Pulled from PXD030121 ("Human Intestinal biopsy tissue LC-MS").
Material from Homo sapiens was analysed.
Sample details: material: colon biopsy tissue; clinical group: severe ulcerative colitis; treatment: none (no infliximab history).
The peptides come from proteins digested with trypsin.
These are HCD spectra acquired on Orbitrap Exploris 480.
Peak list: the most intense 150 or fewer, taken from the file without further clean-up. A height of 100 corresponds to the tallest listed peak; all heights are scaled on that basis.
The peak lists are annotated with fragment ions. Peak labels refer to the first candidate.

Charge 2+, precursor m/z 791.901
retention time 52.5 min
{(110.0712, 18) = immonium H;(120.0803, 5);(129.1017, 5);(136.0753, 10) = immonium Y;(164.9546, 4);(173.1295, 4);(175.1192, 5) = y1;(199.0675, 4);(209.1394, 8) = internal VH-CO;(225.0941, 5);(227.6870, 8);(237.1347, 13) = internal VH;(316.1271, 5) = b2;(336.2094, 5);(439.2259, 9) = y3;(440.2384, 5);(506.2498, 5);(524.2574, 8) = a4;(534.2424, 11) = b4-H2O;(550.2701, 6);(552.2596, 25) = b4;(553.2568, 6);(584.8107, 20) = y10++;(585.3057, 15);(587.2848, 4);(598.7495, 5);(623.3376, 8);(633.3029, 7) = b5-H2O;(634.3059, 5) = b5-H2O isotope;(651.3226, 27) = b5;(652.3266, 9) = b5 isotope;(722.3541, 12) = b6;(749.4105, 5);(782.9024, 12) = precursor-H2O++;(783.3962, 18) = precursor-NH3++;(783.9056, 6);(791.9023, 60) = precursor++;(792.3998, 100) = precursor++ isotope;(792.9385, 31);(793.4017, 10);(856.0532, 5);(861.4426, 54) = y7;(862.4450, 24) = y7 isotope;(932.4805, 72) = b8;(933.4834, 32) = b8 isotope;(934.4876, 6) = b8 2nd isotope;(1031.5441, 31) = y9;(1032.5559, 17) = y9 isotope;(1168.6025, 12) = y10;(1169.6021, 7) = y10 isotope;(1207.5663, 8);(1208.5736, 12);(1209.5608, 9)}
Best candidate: EWVHVAPLPDTYR
Confidence in the match: secure
PTMs: none
Molecular formula: C74H107N19O20
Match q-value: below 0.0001
From protein: 5-phosphohydroxy-L-lysine phospho-lyase (PHYKPL, Q8IUZ5)
Residues: 163-175
Measured neutral mass: 1581.787 Da
Order taken from the database: E1-W2, P7-L8, P9-D10, T11-Y12